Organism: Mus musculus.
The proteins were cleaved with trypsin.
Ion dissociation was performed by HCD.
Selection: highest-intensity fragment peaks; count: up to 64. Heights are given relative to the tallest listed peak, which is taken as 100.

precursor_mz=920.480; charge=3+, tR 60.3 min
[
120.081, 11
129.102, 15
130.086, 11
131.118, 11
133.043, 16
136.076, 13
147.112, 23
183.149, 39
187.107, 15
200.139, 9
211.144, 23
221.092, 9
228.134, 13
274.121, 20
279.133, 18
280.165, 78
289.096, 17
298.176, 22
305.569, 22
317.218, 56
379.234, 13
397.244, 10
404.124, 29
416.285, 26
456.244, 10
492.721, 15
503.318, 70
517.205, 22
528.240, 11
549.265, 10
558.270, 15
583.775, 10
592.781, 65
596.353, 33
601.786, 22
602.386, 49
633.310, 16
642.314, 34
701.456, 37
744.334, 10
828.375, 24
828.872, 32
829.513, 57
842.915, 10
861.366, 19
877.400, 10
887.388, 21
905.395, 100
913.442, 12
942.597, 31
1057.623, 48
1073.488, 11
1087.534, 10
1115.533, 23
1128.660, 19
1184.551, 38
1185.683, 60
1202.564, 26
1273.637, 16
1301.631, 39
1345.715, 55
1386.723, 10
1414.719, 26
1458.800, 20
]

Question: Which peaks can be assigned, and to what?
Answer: 147.112 (y1+ +K), 317.218 (y3+ +GI), 416.285 (y4+ +V), 503.318 (y5+ +S), 602.386 (y6+ +V), 701.456 (y7+ +V), 829.513 (y8+ +Q), 942.597 (y9+ +I), 1057.623 (y10+ +D), 1128.660 (y11+ +A), 1185.683 (y12+ +G), 1345.715 (y13+ +C[Carbamidomethyl]), 1458.800 (y14+ +L), 905.395 (b8+), 1115.533 (b10+ +PL), 558.270 (b10++), 1202.564 (b11+ +S), 601.786 (b11++), 1301.631 (b12+ +V), 1414.719 (b13+ +L), 129.102 (y1-H2O+), 130.086 (y1-NH3+), 887.388 (b8-H2O+), 492.721 (b9-H2O++), 549.265 (b10-H2O++), 1184.551 (b11-H2O+), 592.781 (b11-H2O++), 642.314 (b12-H2O++), 877.400 (a8+), 1087.534 (a10+), 1273.637 (a12+), 1386.723 (a13+), 183.149 (int(PL-CO)), 187.107 (int(SV)), 200.139 (int(QV-CO)), 211.144 (int(PL)), 228.134 (int(QV)), 274.121 (int(LC[Carbamidomethyl])), 280.165 (int(PLS-H2O)), 289.096 (int(C[Carbamidomethyl]GA)), 298.176 (int(PLS)), 397.244 (int(PLSV)), 404.124 (int(C[Carbamidomethyl]GAD)), 456.244 (int(DIQV)), 133.043 (Imm-C(cam))

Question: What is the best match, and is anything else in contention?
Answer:
1. SDTQRDTTPLSVLC[Carbamidomethyl]GADIQVVSVGIK (prob. 99%)

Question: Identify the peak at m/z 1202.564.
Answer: m/z 1202.564 is identified as b11+, representing the first 11 residues (SDTQRDTTPLS), charge 1+.

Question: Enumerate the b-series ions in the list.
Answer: b8, b10, b11, b12 and b13.

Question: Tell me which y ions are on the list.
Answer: y1, y3, y4, y5, y6, y7, y8, y9, y10, y11, y12, y13 and y14.

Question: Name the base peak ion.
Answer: The peak at m/z 905.395 is assigned to b8+, which represents the first 8 residues (SDTQRDTT), charge 1+.